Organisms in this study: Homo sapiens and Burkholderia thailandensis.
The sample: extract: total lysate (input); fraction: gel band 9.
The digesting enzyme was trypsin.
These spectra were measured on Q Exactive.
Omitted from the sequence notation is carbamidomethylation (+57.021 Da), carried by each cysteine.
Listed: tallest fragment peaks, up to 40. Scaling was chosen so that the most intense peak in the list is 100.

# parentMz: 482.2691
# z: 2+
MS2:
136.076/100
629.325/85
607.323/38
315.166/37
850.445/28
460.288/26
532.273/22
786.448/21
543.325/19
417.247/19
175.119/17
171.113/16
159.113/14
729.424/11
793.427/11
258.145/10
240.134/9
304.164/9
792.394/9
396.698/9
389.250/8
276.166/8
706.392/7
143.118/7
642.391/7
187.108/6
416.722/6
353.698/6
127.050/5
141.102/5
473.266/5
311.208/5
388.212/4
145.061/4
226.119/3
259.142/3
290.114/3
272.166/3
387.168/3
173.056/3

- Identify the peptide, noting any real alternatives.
  LGSVM[+15.9949]ALTR
Conf.: 99%

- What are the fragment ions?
  175.119: y1 | 276.166: y2 | 389.250: y3 | 460.288: y4 | 607.323: y5 | 304.164: y5 2+ | 706.392: y6 | 353.698: y6 2+ | 793.427: y7 | 850.445: y8 | 171.113: b2 | 258.145: b3 | 259.142: y2-NH3 | 543.325: y5-CH4SO | 272.166: y5-CH4SO 2+ | 642.391: y6-CH4SO | 729.424: y7-CH4SO | 388.212: y7-H2O 2+ | 786.448: y8-CH4SO | 416.722: y8-H2O 2+ | 240.134: b3-H2O | 143.118: a2 | 473.266: parent-H2O 2+

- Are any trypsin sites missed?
  None.